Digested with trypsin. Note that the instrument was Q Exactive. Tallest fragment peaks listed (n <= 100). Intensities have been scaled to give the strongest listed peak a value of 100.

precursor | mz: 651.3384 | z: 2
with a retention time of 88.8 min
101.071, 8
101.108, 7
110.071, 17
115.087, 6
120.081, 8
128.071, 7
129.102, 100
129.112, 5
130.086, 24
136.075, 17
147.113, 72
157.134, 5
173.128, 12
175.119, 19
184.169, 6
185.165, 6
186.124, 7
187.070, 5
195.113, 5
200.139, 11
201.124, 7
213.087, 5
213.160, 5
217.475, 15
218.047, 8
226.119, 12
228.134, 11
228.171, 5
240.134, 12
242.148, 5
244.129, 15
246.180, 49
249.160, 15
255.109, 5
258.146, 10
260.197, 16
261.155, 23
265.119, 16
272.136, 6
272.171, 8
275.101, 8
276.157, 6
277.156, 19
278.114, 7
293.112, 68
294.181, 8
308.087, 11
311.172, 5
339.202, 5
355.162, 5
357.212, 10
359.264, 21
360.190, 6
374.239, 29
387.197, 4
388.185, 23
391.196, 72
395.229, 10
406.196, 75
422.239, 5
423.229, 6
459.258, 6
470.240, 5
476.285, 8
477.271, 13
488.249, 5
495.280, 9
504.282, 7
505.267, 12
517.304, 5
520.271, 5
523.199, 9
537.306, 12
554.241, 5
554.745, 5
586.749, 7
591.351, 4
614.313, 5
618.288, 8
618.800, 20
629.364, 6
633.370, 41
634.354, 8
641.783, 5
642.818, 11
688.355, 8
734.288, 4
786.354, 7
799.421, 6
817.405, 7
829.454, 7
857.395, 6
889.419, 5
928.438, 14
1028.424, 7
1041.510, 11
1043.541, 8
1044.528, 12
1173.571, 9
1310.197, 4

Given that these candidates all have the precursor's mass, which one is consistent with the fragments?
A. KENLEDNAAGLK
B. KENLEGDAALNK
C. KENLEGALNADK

B (KENLEGDAALNK). Series b and y, matched ions: 8 for A, 13 for B and 7 for C.

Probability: 99%
Identified fragments:
ion	m/z
a1+	101.108
y1-H2O+	129.102
y1-NH3+	130.086
y1+	147.113
b2-H2O+	240.134
y2-NH3+	244.129
b2+	258.146
y2+	261.155
b3-NH3+	355.162
y3-NH3+	357.212
y3+	374.239
b5+	614.313
precursor-NH3++	642.818
y7+	688.355
b7+	786.354
y8+	817.405
b8+	857.395
b9+	928.438
b10+	1041.510
y10+	1044.528
y11+	1173.571